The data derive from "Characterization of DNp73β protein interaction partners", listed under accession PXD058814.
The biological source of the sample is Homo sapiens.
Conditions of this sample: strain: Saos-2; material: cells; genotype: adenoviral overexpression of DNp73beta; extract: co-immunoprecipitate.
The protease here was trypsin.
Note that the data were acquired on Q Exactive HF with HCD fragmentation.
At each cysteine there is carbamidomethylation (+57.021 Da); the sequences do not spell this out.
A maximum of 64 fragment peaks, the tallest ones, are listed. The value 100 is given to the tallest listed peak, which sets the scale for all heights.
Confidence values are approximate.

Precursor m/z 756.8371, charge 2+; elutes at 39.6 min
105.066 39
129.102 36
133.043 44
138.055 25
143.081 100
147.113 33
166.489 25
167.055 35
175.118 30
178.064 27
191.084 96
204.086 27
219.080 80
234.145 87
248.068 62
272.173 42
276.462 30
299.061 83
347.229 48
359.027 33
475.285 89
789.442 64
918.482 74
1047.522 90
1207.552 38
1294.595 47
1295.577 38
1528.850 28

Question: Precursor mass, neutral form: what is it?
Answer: That works out to 1511.660 Da: (m/z − 1.00728) × 2.

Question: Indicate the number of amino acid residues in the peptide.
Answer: Residue count: 14.

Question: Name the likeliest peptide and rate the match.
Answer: SMSCEESNIGAISK
Reliability: very high

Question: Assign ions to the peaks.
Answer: 191.08 a2, 1047.52 y10, 475.29 y5, 234.15 y2, 219.08 b2, 918.48 y9, 789.44 y8, 248.07 int(SC), 347.23 y3, 1294.60 y12, 133.04 C(cam) immonium, 1207.55 y11, 129.10 y1-H2O, 147.11 y1

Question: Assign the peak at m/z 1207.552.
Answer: The peak at m/z 1207.552 is y11: the last 11 residues (CEESNIGAISK), charge 1+.

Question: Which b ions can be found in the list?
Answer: b2.

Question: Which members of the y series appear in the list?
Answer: y1, y2, y3, y5, y8, y9, y10, y11 and y12.